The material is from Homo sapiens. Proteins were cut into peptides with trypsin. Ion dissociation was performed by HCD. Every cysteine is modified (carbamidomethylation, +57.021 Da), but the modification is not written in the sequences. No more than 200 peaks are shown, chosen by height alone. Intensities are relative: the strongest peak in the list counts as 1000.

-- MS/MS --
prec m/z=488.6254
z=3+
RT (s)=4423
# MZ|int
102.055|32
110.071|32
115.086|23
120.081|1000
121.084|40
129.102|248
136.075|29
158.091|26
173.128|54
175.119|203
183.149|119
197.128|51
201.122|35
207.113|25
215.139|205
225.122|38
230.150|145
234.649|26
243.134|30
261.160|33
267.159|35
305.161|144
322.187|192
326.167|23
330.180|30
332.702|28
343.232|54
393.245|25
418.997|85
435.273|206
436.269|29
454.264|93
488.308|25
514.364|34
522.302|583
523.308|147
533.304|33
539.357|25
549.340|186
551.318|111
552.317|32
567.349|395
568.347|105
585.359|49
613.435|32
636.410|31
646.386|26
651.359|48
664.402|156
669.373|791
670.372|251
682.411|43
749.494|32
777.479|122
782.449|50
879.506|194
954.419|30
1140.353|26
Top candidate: ELTKIPIFSLFR (confidence 0.99)
Theoretical neutral mass: 1462.8548 Da
Error: -0.3 ppm
Matched intensity: 80%
Backbone bonds with an ion: 8 of 11
Protein: Dynein axonemal heavy chain 6 (DNAH6, Q9C0G6)
Position in protein: 266-277
Taxon: Homo sapiens
Neutral mass: 1462.854 Da
Residues the ladder does not order: E1-L2, T3-I5
Fragment assignments:
102.06	a1
120.08	imm. F
121.08	imm. F M+1
158.09	y1-NH3
173.13	internal-SL-CO
175.12	y1
201.12	internal-SL
215.14	a2
225.12	b2-H2O
230.15	internal-TK
243.13	b2
261.16	internal-IF
305.16	y2-NH3
322.19	y2
326.17	b3-H2O
332.70	b6-H2O++
343.23	internal-LTK
435.27	y3
454.26	b4-H2O
522.30	y4
523.31	y4 M+1
567.35	b5-H2O
568.35	b5-H2O M+1
585.36	b5
651.36	y5-H2O
664.40	b6-H2O
669.37	y5
670.37	y5 M+1
682.41	b6
777.48	b7-H2O
782.45	y6
879.51	y7